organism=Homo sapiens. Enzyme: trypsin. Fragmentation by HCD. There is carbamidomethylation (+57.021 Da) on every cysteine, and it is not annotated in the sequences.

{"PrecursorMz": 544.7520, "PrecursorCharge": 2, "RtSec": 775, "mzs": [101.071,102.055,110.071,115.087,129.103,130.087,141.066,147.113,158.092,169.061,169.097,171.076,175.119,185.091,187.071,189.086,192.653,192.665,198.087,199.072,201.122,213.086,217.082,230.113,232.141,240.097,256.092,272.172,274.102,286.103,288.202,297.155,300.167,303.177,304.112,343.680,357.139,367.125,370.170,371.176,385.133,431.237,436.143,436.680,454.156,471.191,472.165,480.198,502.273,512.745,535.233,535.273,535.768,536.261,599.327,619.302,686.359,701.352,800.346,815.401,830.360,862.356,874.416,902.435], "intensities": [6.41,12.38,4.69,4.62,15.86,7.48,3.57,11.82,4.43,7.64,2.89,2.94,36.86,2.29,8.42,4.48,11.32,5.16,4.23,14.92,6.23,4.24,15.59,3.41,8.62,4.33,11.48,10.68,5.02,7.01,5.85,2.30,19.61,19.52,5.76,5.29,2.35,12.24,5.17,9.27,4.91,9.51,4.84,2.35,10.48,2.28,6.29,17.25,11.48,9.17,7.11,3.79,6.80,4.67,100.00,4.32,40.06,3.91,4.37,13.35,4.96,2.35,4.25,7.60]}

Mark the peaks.
imm. Q = 101.071 | a1 = 102.055 | y1-NH3 = 158.092 | b2-H2O = 169.061 | PA internal = 169.097 | y1 = 175.119 | SP internal = 185.091 | b2 = 187.071 | SE-CO internal = 189.086 | SE-H2O internal = 199.072 | SE internal = 217.082 | y2 = 232.141 | b3-H2O = 256.092 | b3 = 274.102 | SES-H2O internal = 286.103 | PAQ internal = 297.155 | y6 2+ = 300.167 | y3 = 303.177 | SES internal = 304.112 | y7 2+ = 343.680 | b4-H2O = 385.133 | y4 = 431.237 | b5-H2O = 472.165 | y5 = 502.273 | y6 = 599.327 | y7 = 686.359 | y8 = 815.401 | y9 = 902.435

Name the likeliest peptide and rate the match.
1. Q[Deamidated]GSESPAQAGR	confident, 99%